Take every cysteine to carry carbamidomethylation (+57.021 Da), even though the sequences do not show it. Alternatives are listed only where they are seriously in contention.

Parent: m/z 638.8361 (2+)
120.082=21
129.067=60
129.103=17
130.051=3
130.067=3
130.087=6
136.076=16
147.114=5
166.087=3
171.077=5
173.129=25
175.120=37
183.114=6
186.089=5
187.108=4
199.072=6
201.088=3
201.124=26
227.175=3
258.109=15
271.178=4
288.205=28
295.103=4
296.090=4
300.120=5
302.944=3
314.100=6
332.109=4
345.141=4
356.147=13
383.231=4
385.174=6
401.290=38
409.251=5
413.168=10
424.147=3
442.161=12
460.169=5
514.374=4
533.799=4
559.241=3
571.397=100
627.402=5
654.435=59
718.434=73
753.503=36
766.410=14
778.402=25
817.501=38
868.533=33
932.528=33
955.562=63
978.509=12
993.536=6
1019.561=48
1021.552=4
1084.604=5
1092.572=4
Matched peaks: y1 (175.120), y2 (288.205), y3 (401.290), y4 (514.374), y5 (571.397), y6 (718.434), y7 (817.501), y7++ (409.251), y8 (932.528), y9 (1019.561), b2 (129.067), b3 (258.109), b4 (345.141), b5 (460.169), b6 (559.241), y2-NH3 (271.178), y6-CH4SO (654.435), y7-CH4SO (753.503), y8-CH4SO (868.533), y9-CH4SO (955.562), y10-CH4SO (1084.604), b5-H2O (442.161), internal AE (201.088), internal LL (227.175), internal ESD-H2O (314.100), internal ESD (332.109)
Peptide matches:
  GAESDVM(ox)GLLLR [99%]
Chemical formula: C53H93N15O19S | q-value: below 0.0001 | Residues whose order the peaks leave open: G1-A2

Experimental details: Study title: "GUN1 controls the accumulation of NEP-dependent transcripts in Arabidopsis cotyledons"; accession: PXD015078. Sample organism: Arabidopsis thaliana. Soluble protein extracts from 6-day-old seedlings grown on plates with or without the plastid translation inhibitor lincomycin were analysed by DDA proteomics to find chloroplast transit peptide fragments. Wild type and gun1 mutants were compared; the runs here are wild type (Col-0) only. Digestion enzyme: trypsin. Spectra from Q Exactive.